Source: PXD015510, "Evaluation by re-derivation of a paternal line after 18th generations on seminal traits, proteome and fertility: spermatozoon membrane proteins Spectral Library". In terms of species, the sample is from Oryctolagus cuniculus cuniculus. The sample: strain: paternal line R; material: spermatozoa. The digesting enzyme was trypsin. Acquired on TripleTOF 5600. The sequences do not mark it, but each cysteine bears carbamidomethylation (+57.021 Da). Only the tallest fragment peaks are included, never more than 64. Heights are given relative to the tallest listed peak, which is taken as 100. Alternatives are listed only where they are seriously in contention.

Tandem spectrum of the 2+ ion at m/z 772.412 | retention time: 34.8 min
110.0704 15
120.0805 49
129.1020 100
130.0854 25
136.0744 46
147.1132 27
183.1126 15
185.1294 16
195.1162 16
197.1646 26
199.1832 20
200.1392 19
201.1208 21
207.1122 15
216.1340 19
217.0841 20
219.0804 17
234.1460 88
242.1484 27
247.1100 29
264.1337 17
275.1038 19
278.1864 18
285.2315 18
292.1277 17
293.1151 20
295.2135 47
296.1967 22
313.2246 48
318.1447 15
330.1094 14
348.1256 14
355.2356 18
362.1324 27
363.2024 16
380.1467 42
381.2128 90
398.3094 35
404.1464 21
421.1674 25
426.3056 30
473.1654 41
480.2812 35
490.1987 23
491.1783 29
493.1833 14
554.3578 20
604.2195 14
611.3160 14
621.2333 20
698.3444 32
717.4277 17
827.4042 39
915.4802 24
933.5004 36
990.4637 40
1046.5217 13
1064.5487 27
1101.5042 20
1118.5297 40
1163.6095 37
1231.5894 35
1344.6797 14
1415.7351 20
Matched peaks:
F immonium 120.0805
y1-H2O 129.1020
y1-NH3 130.0854
Y immonium 136.0744
y1 147.1132
b2-NH3 183.1126
AL internal 185.1294
b2 200.1392
y2-H2O 216.1340
SM internal 219.0804
y2 234.1460
IQ internal 242.1484
QY-CO internal 264.1337
YE-H2O internal 275.1038
a3 285.2315
QY internal 292.1277
YE internal 293.1151
b3-H2O 295.2135
b3-NH3 296.1967
b3 313.2246
LIQ internal 355.2356
YES-H2O internal 362.1324
y3-H2O 363.2024
YES internal 380.1467
y3 381.2128
a4 398.3094
b4 426.3056
y4 480.2812
b5 554.3578
y5 611.3160
y6 698.3444
b6 717.4277
y7 827.4042
b8-H2O 915.4802
b8 933.5004
y8 990.4637
b9-H2O 1046.5217
b9 1064.5487
y9-NH3 1101.5042
y9 1118.5297
b10 1163.6095
y10 1231.5894
y11 1344.6797
y12 1415.7351
First choice: KALIQYESMVFSK
Estimated probability: 0.99
Could also be: none
Modifications: none; Calculated mass: 1542.8116 Da; Cleavages seen: 12 of 12; Order not fixed by the main ion series: none